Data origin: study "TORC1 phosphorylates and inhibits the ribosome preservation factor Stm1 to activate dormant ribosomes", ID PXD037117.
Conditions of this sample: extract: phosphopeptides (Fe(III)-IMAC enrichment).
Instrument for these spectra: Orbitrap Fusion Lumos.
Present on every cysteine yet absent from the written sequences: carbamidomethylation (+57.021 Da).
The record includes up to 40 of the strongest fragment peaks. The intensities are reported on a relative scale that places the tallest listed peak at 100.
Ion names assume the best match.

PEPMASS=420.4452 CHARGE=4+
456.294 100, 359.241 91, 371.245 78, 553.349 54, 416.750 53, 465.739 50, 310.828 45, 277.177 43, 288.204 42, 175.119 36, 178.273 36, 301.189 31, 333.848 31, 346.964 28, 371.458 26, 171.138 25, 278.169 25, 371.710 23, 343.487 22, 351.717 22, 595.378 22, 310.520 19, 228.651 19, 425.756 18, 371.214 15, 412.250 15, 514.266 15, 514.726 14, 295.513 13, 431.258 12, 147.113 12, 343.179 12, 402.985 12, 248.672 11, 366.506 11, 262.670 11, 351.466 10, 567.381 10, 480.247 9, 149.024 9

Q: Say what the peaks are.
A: 175.119 is y1 +R | 288.204 is y2 +I | 359.241 is y3 +A | 456.294 is y4 +P | 228.651 is y4^2+ | 553.349 is y5 +P | 277.177 is y5^2+ | 480.247 is y8-H3PO4^2+ | 262.670 is b5-H3PO4^2+ | 514.726 is b8-H3PO4^2+

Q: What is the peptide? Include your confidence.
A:
* GKRS[Phospho]LT[Phospho]RS[Phospho]PPAIR: 0.99

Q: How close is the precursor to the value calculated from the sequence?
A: Error in ppm: -0.1 (calculated m/z 420.4452).

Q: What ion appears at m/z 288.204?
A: Peak m/z 288.204 -> y2: the last 2 residues (IR), charge 1+.

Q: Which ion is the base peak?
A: m/z 456.294 represents y4, namely the last 4 residues (PAIR), charge 1+.